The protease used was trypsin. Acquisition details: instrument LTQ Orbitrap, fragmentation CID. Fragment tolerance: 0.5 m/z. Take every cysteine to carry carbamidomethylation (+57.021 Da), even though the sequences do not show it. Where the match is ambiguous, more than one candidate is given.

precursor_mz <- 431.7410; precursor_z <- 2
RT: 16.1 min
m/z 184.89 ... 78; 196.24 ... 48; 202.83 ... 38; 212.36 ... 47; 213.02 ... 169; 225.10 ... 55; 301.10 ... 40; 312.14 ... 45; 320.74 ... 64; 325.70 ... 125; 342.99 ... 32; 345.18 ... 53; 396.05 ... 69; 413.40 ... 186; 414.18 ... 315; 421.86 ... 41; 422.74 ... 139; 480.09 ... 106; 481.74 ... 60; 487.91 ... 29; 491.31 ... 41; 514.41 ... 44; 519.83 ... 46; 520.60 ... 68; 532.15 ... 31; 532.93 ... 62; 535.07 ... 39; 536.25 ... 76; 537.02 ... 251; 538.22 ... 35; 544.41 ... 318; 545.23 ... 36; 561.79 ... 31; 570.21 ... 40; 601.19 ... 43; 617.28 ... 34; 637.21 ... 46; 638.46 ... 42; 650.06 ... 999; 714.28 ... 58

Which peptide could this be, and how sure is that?
LVIGGM(+15.99)EK
Assignment confidence: 0.95

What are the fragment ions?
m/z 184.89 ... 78 ?; 196.24 ... 48 ?; 202.83 ... 38 ?; 212.36 ... 47 ?; 213.02 ... 169 b2; 225.10 ... 55 ?; 301.10 ... 40 ?; 312.14 ... 45 ?; 320.74 ... 64 ?; 325.70 ... 125 y6++; 342.99 ... 32 ?; 345.18 ... 53 ?; 396.05 ... 69 ?; 413.40 ... 186 ?; 414.18 ... 315 ?; 421.86 ... 41 ?; 422.74 ... 139 prec-H2O++; 480.09 ... 106 y4; 481.74 ... 60 ?; 487.91 ... 29 ?; 491.31 ... 41 ?; 514.41 ... 44 ?; 519.83 ... 46 ?; 520.60 ... 68 ?; 532.15 ... 31 ?; 532.93 ... 62 ?; 535.07 ... 39 ?; 536.25 ... 76 ?; 537.02 ... 251 y5; 538.22 ... 35 y5 M+1; 544.41 ... 318 ?; 545.23 ... 36 ?; 561.79 ... 31 ?; 570.21 ... 40 ?; 601.19 ... 43 ?; 617.28 ... 34 ?; 637.21 ... 46 ?; 638.46 ... 42 ?; 650.06 ... 999 y6; 714.28 ... 58 ?

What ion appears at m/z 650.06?
For m/z 650.06, the assignment is y6: the last 6 residues (IGGMEK), charge 1+.

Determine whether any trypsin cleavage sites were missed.
Count: 0.